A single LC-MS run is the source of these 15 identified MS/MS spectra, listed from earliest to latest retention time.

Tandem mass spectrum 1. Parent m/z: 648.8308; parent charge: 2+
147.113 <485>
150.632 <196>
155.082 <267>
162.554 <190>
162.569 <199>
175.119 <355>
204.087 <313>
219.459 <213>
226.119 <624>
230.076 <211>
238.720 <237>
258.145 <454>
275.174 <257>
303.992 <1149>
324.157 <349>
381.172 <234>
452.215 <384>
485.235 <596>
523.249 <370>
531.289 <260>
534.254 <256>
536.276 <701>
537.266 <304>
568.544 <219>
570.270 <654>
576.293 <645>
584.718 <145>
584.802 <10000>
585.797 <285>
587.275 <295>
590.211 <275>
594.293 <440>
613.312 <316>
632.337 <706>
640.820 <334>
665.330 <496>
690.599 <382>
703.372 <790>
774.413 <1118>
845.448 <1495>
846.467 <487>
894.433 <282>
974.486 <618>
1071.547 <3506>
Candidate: AGPPEAAATQQQK (high, 99%)
Modified residues: none; Observed mass: 1295.647 Da; Order not shown by the fragments: none
Labelled peaks: y1 = 147.113, int GP = 155.082, b3 = 226.119, y2-17 = 258.145, y2 = 275.174, int PPE = 324.157, b5 = 452.215, b6 = 523.249, y4 = 531.289, y10^2 = 536.276, int PPEAAA = 537.266, y11-17^2 = 576.293, y11^2 = 584.802, b7 = 594.293, y12^2 = 613.312, y5 = 632.337, b8 = 665.330, y6 = 703.372, y7 = 774.413, y8 = 845.448, b10 = 894.433, y9 = 974.486, y10 = 1071.547

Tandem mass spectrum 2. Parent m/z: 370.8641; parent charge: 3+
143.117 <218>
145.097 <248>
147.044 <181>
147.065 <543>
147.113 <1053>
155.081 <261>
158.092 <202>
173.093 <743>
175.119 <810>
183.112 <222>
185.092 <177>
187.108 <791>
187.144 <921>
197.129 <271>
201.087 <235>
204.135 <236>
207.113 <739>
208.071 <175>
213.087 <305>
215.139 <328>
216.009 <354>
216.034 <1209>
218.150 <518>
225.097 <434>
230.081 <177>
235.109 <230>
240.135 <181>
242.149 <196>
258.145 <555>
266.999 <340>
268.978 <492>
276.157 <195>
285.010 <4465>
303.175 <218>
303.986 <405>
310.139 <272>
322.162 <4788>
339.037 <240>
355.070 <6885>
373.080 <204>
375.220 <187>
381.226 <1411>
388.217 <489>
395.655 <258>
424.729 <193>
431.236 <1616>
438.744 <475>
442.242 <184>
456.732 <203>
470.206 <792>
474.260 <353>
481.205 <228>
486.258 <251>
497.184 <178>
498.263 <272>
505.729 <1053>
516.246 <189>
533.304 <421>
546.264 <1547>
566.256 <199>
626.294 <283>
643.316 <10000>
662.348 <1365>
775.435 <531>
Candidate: YATLEERTK (fairly high, 90%)
Modified residues: none; Observed mass: 1109.570 Da; Order not shown by the fragments: E6-T8
Labelled peaks: y1 = 147.113, a2 = 207.113, b2 = 235.109, y6^2 = 388.217, y7^2 = 438.744, y8^2 = 474.260, y4 = 533.304, y5 = 662.348, y6 = 775.435

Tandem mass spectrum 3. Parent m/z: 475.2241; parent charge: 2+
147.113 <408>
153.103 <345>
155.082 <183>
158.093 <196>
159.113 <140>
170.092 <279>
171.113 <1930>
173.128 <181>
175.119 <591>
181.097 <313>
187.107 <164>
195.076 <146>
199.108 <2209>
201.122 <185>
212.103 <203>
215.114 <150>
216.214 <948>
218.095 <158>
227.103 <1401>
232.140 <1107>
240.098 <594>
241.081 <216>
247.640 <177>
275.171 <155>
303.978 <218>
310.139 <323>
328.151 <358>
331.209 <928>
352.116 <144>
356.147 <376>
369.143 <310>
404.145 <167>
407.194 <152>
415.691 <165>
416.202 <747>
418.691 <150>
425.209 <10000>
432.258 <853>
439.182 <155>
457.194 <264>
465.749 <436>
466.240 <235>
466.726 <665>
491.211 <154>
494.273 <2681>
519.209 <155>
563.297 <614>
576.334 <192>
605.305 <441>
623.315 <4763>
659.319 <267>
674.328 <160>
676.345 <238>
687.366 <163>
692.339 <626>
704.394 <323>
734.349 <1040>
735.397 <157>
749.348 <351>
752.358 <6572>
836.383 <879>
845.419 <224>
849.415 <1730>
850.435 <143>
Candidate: EQEMGSLR (fairly high, 90%)
Modified residues: none; Observed mass: 948.434 Da; Order not shown by the fragments: E1-Q2, G5-L7
Labelled peaks: y1-17 = 158.093, y1 = 175.119, b2-18 = 240.098, b2-17 = 241.081, b3-18 = 369.143, y4 = 432.258, y5 = 563.297, y6-18 = 674.328, y6 = 692.339

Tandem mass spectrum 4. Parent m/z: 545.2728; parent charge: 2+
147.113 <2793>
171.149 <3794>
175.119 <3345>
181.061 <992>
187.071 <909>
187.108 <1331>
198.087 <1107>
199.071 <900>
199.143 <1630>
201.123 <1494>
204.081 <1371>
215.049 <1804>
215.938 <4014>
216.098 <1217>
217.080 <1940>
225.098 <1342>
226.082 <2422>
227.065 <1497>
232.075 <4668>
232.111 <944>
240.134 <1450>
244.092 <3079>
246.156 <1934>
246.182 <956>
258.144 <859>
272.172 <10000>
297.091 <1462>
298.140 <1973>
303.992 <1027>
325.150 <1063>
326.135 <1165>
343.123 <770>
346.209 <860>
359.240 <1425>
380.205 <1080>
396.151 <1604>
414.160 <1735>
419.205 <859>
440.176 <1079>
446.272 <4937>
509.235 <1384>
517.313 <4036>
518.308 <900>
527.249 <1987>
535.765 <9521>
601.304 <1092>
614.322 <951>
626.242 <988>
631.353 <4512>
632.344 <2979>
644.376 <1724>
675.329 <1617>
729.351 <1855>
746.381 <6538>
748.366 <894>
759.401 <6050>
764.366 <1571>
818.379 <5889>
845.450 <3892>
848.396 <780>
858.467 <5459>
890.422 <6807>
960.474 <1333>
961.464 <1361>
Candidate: AC[Carbamidomethyl]VDGLQAQK (fairly high, 90%)
Modified residues: carbamidomethylation on C2; Observed mass: 1088.531 Da; Order not shown by the fragments: A1-C2, G5-Q7, A8-Q9
Labelled peaks: y1 = 147.113, a2 = 204.081, b2 = 232.075, y2-17 = 258.144, y3 = 346.209, y7^2 = 380.205, y6 = 644.376, y7 = 759.401, y8 = 858.467
Likely co-fragmented peptide: QDVDNASLAR, charge 2, m/z 544.77; its peaks: y1 = 175.119, b2 = 244.092, y2 = 246.156, y3 = 359.240, y4 = 446.272, y5 = 517.313, y6 = 631.353, y7 = 746.381, y8 = 845.450, y9 = 960.474

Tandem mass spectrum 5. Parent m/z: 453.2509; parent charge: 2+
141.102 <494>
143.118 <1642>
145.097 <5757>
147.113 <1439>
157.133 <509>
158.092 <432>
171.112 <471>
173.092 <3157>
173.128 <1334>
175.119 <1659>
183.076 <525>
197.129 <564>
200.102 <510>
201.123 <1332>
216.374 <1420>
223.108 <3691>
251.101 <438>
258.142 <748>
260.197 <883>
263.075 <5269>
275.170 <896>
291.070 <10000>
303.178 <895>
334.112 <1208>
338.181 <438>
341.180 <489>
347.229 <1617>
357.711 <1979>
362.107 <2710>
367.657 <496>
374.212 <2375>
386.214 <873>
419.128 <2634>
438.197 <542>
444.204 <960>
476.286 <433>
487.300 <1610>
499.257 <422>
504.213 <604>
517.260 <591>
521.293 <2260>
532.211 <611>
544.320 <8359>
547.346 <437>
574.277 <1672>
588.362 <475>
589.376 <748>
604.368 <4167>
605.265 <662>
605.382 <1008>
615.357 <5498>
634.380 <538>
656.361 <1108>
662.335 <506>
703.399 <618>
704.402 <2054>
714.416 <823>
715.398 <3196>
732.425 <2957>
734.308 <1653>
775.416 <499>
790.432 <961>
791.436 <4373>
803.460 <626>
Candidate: EAAISSLSK (fairly high, 90%)
Modified residues: none; Observed mass: 904.487 Da; Order not shown by the fragments: E1-A3, L7-S8
Labelled peaks: y1 = 147.113, a2 = 173.092, b2-18 = 183.076, y3 = 347.229, y5 = 521.293, y6 = 634.380

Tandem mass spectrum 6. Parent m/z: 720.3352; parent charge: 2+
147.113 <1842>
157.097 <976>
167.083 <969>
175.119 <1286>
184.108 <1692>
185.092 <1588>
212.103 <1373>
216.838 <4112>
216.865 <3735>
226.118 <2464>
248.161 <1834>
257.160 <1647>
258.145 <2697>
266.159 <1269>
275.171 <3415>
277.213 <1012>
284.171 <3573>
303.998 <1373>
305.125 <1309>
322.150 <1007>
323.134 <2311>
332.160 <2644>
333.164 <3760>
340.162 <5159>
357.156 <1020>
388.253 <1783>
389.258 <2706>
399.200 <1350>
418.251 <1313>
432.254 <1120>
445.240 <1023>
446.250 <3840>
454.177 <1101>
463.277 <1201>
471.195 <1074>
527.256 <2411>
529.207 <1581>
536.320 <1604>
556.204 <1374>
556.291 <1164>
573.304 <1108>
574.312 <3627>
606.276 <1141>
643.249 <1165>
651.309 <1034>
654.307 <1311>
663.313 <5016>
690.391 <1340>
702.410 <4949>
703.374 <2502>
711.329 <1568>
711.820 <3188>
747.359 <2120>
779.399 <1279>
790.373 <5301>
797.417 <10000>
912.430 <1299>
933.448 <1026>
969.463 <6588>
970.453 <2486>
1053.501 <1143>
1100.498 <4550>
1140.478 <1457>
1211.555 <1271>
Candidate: NPQMGDPTSLDHK (high, 99%)
Modified residues: none; Observed mass: 1438.656 Da; Order not shown by the fragments: P7-L10
Labelled peaks: y1 = 147.113, a2 = 184.108, b2 = 212.103, int PQ = 226.118, y2-18 = 266.159, y2 = 284.171, b3-18 = 322.150, b3-17 = 323.134, b3 = 340.162, int PQM = 357.156, y3 = 399.200, b4-17 = 454.177, b4 = 471.195, int PQMGD = 529.207, y11-17^2 = 606.276, b6 = 643.249, int PTSLDH = 651.309, y12-18^2 = 654.307, y12^2 = 663.313, prec-18^2 = 711.329, prec-17^2 = 711.820, y7-18 = 779.399, y7 = 797.417, y8 = 912.430, y9 = 969.463, y10 = 1100.498

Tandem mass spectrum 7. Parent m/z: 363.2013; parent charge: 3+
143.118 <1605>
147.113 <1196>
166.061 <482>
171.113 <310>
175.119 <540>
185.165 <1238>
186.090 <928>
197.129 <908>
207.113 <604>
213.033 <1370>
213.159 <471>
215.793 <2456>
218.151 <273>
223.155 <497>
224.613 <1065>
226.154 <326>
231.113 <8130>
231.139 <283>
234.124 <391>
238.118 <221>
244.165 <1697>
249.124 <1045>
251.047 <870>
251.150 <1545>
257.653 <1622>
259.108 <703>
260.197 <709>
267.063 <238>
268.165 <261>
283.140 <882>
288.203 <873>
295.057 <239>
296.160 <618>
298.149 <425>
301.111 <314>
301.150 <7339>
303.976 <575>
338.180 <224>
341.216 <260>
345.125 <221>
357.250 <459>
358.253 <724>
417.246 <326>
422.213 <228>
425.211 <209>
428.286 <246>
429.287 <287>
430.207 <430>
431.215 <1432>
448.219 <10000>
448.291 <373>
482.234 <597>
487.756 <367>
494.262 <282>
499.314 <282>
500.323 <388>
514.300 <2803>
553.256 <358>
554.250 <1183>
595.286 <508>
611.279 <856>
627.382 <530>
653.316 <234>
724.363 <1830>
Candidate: IIHLEGSYR (fairly high, 90%)
Modified residues: none; Observed mass: 1086.582 Da; Order not shown by the fragments: none
Labelled peaks: y1 = 175.119, y2 = 338.180, y7-18^2 = 422.213, y3 = 425.211, y7^2 = 431.215, y4 = 482.234, y8^2 = 487.756, y5 = 611.279, y6 = 724.363

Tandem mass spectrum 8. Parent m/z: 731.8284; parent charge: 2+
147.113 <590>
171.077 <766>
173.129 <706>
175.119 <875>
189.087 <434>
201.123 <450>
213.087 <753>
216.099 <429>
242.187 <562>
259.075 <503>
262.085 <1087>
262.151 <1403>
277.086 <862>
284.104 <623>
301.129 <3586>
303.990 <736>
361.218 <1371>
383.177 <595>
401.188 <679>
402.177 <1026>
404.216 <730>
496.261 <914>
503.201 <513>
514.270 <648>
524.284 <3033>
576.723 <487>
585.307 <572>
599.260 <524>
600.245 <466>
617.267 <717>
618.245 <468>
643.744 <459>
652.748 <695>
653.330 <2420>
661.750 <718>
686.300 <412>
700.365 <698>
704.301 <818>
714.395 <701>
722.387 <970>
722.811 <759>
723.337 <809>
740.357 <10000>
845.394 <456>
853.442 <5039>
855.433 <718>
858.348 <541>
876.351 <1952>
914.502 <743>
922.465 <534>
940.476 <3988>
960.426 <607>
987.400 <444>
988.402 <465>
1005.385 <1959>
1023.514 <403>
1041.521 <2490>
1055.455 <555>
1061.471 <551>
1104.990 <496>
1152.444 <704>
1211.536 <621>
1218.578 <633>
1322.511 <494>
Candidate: QSWTDEESEVPR (fairly high, 90%)
Modified residues: none; Observed mass: 1461.642 Da; Order not shown by the fragments: Q1-S2, S8-P11
Labelled peaks: y1 = 175.119, b2 = 216.099, b3 = 402.177, b5-18 = 600.245, b5 = 618.245, prec-18^2 = 722.811, y7 = 845.394, b7 = 876.351, y8 = 960.426, y9 = 1061.471

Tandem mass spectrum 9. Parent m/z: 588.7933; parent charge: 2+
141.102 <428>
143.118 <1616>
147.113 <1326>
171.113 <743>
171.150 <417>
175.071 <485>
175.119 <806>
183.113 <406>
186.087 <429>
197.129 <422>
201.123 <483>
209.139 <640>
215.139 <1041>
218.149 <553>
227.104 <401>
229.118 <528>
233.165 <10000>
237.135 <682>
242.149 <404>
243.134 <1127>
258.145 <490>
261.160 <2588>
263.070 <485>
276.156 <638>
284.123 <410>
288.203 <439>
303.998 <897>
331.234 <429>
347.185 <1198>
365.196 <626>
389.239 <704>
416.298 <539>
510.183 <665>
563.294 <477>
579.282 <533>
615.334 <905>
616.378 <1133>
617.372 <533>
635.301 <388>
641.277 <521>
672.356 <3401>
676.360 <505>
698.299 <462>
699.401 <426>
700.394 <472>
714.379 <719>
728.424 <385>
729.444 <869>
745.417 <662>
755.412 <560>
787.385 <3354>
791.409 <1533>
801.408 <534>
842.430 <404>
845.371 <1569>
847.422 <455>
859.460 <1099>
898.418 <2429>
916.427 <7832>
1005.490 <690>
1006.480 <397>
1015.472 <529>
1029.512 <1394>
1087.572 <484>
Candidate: FLEDGPELEK (high, 99%)
Modified residues: none; Observed mass: 1175.572 Da; Order not shown by the fragments: P6-E7
Labelled peaks: y1 = 147.113, int LE-28 = 215.139, int PE = 227.104, a2 = 233.165, int LE = 243.134, y2-18 = 258.145, b2 = 261.160, y2 = 276.156, int GPE = 284.123, y3 = 389.239, y5 = 615.334, y6 = 672.356, y7 = 787.385, y8-18 = 898.418, y8 = 916.427, y9 = 1029.512
Likely co-fragmented peptide: HVQPTLDLNEAELRK, charge 3, m/z 588.32; its peaks: b2 = 237.135, b3 = 365.196, y3 = 416.298, b5 = 563.294, y5 = 616.378, y6 = 745.417, b7 = 791.409, y7 = 859.460, y9 = 1087.572

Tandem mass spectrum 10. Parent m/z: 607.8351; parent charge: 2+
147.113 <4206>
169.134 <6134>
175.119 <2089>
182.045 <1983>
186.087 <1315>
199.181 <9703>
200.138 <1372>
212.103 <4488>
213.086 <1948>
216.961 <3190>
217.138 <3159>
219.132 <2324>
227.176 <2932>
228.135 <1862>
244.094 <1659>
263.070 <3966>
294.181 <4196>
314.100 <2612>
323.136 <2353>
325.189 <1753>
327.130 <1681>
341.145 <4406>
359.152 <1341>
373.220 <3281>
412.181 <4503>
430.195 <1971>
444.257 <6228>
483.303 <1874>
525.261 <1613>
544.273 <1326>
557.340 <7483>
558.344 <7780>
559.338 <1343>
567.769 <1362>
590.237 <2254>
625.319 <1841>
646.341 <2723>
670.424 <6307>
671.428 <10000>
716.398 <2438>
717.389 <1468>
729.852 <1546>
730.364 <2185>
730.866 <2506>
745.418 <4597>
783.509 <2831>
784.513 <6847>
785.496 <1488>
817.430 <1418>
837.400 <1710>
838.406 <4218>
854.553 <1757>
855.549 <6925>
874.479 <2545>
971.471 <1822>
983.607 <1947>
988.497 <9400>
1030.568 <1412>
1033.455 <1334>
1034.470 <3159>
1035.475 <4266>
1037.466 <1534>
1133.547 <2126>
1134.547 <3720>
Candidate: LLNEVQELEK (fairly high, 90%)
Modified residues: none; Observed mass: 1213.656 Da; Order not shown by the fragments: N3-E4, Q6-E9
Labelled peaks: y1 = 147.113, a2 = 199.181, b2 = 227.176, y5 = 646.341, y6 = 745.418, y8-17 = 971.471, y8 = 988.497
Likely co-fragmented peptide: ETQALILAPTR, charge 2, m/z 606.85; its peaks: y1 = 175.119, y3 = 373.220, b4 = 430.195, y4 = 444.257, y5 = 557.340, y6 = 670.424, y7 = 783.509, y8 = 854.553

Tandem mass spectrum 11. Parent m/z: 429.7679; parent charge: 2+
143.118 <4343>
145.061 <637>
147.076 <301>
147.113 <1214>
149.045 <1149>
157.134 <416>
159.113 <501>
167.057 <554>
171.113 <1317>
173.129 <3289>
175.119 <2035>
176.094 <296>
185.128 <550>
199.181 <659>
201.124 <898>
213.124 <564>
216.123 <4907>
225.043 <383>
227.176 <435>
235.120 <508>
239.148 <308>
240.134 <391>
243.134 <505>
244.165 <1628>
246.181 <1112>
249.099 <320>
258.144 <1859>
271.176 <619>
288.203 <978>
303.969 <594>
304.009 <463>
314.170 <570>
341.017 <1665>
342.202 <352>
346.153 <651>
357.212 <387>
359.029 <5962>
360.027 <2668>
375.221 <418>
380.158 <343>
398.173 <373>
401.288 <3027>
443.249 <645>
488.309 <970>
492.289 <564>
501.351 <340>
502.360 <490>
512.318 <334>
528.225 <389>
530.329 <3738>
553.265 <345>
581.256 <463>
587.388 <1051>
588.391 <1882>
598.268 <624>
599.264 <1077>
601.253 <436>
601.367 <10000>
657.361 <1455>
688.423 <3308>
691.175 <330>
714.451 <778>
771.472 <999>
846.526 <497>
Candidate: GLSLLEVK (high, 99%)
Modified residues: none; Observed mass: 857.521 Da; Order not shown by the fragments: G1-L2
Labelled peaks: a2 = 143.118, y1 = 147.113, b2 = 171.113, b3-18 = 240.134, y2 = 246.181, b3 = 258.144, y3-18 = 357.212, y3 = 375.221, y4 = 488.309, y6 = 688.423
Likely co-fragmented peptide: SGLAELLR, charge 2, m/z 429.76; its peaks: b2 = 145.061, y1 = 175.119, y2 = 288.203, y3 = 401.288, y4 = 530.329, y5 = 601.367, y6 = 714.451, y7 = 771.472

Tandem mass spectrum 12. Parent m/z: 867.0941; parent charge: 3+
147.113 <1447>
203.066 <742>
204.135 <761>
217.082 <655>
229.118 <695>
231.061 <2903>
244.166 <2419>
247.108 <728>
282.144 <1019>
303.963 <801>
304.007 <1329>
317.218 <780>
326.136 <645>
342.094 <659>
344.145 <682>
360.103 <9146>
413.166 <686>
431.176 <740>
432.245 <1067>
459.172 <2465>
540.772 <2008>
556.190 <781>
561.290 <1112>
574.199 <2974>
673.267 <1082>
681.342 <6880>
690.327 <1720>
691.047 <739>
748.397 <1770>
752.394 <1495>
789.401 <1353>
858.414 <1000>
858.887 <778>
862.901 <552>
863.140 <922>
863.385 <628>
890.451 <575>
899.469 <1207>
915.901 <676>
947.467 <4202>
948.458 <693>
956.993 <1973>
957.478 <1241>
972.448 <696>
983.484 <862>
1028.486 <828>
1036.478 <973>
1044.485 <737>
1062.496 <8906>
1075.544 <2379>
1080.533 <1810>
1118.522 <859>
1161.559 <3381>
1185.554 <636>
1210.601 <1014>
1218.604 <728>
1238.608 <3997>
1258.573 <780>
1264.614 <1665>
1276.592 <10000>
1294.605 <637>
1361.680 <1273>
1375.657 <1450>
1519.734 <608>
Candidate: YRSEVLPTEYPPSPPAPDVMEPK (fairly high, 90%)
Modified residues: none; Observed mass: 2598.260 Da; Order not shown by the fragments: R2-L6, P7-E9, P12-S13, P15-E21
Labelled peaks: y1 = 147.113, y2 = 244.166, int PPS = 282.144, y10^2 = 540.772, y13^2 = 681.342, b6 = 748.397, y9 = 983.484, b9 = 1075.544, y10 = 1080.533, a10 = 1210.601, y22^2 = 1218.604, b10 = 1238.608, y12 = 1264.614, y13 = 1361.680, b13 = 1519.734

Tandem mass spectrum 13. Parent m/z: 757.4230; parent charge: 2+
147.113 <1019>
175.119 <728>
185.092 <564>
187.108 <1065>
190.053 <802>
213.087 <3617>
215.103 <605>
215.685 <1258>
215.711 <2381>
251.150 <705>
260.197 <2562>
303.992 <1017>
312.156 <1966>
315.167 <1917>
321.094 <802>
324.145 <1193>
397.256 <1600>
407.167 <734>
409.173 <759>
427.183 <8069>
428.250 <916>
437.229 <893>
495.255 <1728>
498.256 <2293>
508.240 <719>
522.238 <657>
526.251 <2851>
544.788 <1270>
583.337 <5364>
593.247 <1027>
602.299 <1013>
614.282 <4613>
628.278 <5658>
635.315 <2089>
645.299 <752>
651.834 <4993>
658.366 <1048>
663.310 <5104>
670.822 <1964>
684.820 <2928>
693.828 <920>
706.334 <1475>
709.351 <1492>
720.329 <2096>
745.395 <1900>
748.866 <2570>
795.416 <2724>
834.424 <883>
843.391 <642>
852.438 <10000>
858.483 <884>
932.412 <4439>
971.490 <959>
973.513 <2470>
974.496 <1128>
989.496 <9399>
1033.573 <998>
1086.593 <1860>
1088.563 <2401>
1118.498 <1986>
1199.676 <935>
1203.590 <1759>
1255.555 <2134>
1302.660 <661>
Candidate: SVQLLDLSANGLQR (fairly high, 90%)
Modified residues: none; Observed mass: 1512.831 Da; Order not shown by the fragments: S1-V2, A9-Q13
Labelled peaks: y1 = 175.119, b2 = 187.108, b3 = 315.167, b4 = 428.250, y6 = 658.366, y7 = 745.395, y8 = 858.483, y9 = 973.513, y10 = 1086.593, y11 = 1199.676

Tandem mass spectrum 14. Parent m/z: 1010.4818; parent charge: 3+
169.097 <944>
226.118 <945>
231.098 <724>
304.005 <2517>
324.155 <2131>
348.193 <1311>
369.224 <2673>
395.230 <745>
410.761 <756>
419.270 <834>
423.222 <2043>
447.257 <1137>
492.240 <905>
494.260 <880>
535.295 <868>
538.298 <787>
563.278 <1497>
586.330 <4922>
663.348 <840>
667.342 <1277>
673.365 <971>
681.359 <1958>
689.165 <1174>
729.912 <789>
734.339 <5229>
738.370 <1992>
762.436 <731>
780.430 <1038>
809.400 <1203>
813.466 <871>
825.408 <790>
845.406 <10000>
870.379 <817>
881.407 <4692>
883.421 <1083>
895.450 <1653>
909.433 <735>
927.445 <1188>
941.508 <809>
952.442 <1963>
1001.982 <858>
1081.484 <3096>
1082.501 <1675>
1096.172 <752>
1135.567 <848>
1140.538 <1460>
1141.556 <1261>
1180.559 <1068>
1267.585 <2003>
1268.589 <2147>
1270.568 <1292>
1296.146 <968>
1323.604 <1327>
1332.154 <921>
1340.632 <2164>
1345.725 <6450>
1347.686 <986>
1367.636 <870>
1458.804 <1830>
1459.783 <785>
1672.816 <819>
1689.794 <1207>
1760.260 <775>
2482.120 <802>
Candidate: ASLDESPQVNVEAPPEVSVEAFPEETMK (fairly high, 90%)
Modified residues: none; Observed mass: 3028.424 Da; Order not shown by the fragments: A1-V9, N10-V11, E12-A13, P14-V17, P23-K28
Labelled peaks: int PPE = 324.155, int PPEV = 423.222, int PQVNV = 538.298, int PQVNVE = 667.342, y6 = 734.339, y15^2 = 845.406, y7 = 881.407, b9-18 = 909.433, b9 = 927.445, y8 = 952.442, y9 = 1081.484, b11 = 1140.538, y10 = 1180.559, y11 = 1267.585, y11 iso1 = 1268.589, b13-17 = 1323.604, b13 = 1340.632, y15 = 1689.794

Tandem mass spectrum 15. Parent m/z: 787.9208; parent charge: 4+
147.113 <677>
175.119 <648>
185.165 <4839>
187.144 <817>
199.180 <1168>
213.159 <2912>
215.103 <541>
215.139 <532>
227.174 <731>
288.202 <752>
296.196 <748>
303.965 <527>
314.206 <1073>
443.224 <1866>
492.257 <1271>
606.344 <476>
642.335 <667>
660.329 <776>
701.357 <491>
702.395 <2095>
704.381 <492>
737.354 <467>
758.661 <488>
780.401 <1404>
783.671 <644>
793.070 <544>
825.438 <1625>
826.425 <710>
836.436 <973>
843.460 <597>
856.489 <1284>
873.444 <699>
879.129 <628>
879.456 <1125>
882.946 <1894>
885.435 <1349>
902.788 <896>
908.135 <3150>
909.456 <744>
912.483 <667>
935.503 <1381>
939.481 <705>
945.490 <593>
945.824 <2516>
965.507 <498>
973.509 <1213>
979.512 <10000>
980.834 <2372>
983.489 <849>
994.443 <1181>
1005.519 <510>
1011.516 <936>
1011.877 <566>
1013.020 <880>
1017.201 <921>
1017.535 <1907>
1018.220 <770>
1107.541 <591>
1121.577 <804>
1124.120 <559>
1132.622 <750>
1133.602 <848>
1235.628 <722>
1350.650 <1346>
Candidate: VLTLSERPLDFLDLERPAPTPQNEEIR (high, 99%)
Modified residues: none; Observed mass: 3147.654 Da; Order not shown by the fragments: E6-D10, L14-E15, R16-T20, P21-Q22, N23-E25
Labelled peaks: y1 = 175.119, a2 = 185.165, int LT-28 = 187.144, b2 = 213.159, int LT = 215.139, y2 = 288.202, b3-18 = 296.196, b3 = 314.206, y7^2 = 443.224, y5 = 660.329, y12^2 = 704.381, prec-17^4 = 783.671, y14^2 = 825.438, y22^3 = 879.129, y22^3 iso1 = 879.456, y15^2 = 882.946, y7 = 885.435, y23^3 = 908.135, y16^2 = 939.481, y24^3 = 945.824, y25^3 = 979.512, y17^2 = 1013.020, y26^3 = 1017.201, y26^3 iso1 = 1017.535, b20-17^2 = 1124.120, b20^2 = 1132.622
Likely co-fragmented peptide: LLDNWDTLASTLSK, charge 2, m/z 788.92; its peaks: y1 = 147.113, b2 = 227.174, y6 = 606.344, y9 = 935.503, y10 = 1121.577, y11 = 1235.628, y12 = 1350.650

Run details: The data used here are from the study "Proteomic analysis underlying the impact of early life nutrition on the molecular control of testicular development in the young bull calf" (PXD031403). The sample material stems from Bos taurus. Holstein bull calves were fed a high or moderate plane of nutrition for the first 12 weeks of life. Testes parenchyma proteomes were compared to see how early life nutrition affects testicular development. Testis tissue homogenized, digested with PreOmics iST kit; label-free DDA on Q Exactive HF-X with M-Class UPLC, C18 column, 85 min gradient. Sample conditions: material: testes parenchyma. Digested with trypsin. These are HCD spectra.